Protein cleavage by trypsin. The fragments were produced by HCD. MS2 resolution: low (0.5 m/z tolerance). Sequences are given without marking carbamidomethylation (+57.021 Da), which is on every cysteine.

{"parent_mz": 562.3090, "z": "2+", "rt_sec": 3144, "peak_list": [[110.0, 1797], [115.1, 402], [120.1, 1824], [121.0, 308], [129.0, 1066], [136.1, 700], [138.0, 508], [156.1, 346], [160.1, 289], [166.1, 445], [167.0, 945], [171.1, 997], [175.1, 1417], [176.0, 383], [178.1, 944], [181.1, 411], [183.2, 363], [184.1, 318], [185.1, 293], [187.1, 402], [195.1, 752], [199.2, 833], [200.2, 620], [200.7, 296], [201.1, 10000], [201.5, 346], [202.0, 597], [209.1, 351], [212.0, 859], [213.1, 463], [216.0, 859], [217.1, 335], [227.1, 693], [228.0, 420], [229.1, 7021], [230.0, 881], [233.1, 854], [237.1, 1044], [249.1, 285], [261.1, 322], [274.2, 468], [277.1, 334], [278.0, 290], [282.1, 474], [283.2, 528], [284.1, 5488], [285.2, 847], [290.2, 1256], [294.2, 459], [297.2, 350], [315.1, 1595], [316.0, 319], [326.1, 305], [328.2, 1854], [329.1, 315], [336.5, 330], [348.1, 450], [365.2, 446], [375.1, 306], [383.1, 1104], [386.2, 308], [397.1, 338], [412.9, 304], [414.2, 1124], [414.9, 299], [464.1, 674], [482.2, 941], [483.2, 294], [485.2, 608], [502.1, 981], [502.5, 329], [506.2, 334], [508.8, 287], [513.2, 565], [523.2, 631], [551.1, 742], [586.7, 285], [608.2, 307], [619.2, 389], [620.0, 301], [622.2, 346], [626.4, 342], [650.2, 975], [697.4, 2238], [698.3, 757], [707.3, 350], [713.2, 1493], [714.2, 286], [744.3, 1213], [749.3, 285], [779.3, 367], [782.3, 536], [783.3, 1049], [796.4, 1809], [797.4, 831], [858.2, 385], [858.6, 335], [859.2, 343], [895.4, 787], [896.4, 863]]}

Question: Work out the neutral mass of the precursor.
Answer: From (m/z − 1.00728) × 2 we get 1122.603 Da.

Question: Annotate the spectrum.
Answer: 110.0 [immonium H]; 129.0 [y(2)-H2O]; 201.1 [a(2)]; 229.1 [b(2)]; 284.1 [y(3)]; 328.2 [b(3)]; 365.2 [y(4)-H2O]; 383.1 [y(4)]; 482.2 [y(5)]; 483.2 [y(5) M+1]; 697.4 [y(7)]; 698.3 [y(7) M+1]; 796.4 [y(8)]; 797.4 [y(8) M+1]; 895.4 [y(9)]

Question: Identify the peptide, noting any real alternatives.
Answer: DLVVSQVVHGA
How sure: 99%